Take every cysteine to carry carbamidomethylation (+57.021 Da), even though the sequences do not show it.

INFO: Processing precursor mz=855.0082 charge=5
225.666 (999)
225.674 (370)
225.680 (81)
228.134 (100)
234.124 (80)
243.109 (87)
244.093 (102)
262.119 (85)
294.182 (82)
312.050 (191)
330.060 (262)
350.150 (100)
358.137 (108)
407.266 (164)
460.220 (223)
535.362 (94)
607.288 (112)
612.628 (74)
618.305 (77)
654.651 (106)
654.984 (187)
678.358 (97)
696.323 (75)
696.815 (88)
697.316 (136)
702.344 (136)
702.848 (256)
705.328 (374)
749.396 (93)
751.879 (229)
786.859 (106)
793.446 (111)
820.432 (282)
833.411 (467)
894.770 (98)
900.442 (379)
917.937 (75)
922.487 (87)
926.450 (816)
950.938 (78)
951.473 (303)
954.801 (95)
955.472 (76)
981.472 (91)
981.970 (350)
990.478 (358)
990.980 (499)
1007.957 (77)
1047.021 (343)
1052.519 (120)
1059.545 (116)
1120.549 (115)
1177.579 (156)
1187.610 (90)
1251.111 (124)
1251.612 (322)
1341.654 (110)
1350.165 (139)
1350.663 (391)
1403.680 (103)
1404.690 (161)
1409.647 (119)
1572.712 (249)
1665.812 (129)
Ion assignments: y2 +FK (294.182) | y3 +L (407.266) | y4 +K (535.362) | y6 +EE (793.446) | y7 +E (922.487) | y8 +H (1059.545) | y9 +Q (1187.610) | y11 +SE (1403.680) | y11^2 (702.344) | y12^2 +V (751.879) | y13 +Y (1665.812) | y13^2 (833.411) | y14^2 +W (926.450) | y15^2 +Q (990.478) | y16^2 +L (1047.021) | y17^2 +F (1120.549) | y18^2 +N (1177.579) | y19^2 +F (1251.111) | y21^2 +PT (1350.165) | y21^3 (900.442) | y22^3 +Y (954.801) | b2 +IN (228.134) | b6 (678.358) | b7 +A (749.396) | b8 +A (820.432) | b9 +M (951.473) | b10 +T (1052.519) | b13 +NQD (1409.647) | b13^2 (705.328) | b14 +Y (1572.712) | b14^2 (786.859) | y14-17^2 (917.937) | y15-18^2 (981.472) | y15-17^2 (981.970) | y21-17^2 (1341.654) | b13-18^2 (696.323) | b13-17^2 (696.815) | b17-17^2 (950.938) | b18-17^2 (1007.957) | int FN-28 (234.124) | int NQ (243.109) | int NE (244.093) | int FN (262.119) | int WY (350.150) | int NQD (358.137) | int PTFN (460.220) | int PTFNF (607.288) | b13-17^2 isotope (697.316) | y15^2 isotope (990.980) | y19^2 isotope (1251.612) | y21^2 isotope (1350.663) | y11 isotope (1404.690)
Ranking:
  INELAHAAMTNQDYPTFNFLQWYVSEQHEEEKLFK (confidence 0.99)
Modified residues: none | Monoisotopic mass: 4270.0106 Da | Error: -1.4 ppm | Intensity explained: 77% | Backbone bonds with an ion: 24 of 34 | Precursor neutral mass: 4270.005 Da

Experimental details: Protease for the digest: trypsin. Fragment spectra were generated by HCD and measured on Orbitrap Exploris 480.